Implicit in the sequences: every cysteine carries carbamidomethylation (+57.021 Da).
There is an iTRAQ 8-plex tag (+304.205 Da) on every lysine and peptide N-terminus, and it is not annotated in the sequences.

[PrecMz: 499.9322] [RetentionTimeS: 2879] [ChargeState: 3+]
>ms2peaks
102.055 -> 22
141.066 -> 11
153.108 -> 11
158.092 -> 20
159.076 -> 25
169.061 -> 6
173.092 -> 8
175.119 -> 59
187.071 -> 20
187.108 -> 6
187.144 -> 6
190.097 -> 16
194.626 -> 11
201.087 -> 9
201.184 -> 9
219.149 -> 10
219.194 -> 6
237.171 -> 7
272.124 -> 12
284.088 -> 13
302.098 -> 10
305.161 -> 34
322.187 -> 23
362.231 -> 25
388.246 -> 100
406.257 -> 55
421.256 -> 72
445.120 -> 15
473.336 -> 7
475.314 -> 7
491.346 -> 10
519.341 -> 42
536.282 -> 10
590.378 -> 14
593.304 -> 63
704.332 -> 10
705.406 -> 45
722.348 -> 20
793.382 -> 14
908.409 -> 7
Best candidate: TLADAEGDVFR
Probability: 0.99
Modifications: only the fixed ones
Molecular formula: C58[13C]7H104N17[15N]O22
Theoretical neutral mass: 1496.7778 Da
Explained intensity: 71%
Cleavages seen: 10 of 10
From protein: Methylmalonate-semialdehyde/malonate-semialdehyde dehydrogenase [acylating], mitochondrial (Aldh6a1, Q02253)
Location: 130-140
Fragment ions:
  175.12 y1+
  322.19 y2+
  421.26 y3+
  536.28 y4+
  593.30 y5+
  722.35 y6+
  793.38 y7+
  908.41 y8+
  406.26 b1+
  519.34 b2+
  590.38 b3+
  705.41 b4+
  158.09 y1-NH3+
  305.16 y2-NH3+
  704.33 y6-H2O+
  491.35 a2+
  159.08 internal-AD-CO
  173.09 internal-AE-CO
  187.07 internal-AD
  201.09 internal-AE
  272.12 internal-GDV
  284.09 internal-EGD-H2O
  302.10 internal-EGD
  102.06 immonium E

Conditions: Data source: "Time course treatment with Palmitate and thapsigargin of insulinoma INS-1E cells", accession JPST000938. Sample from Rattus rattus. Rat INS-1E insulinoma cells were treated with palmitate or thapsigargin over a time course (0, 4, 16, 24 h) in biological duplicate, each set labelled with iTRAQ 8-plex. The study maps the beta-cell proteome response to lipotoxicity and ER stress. Enzymatic digestion was performed using trypsin. Instrument: LTQ Orbitrap Velos; fragmentation: HCD.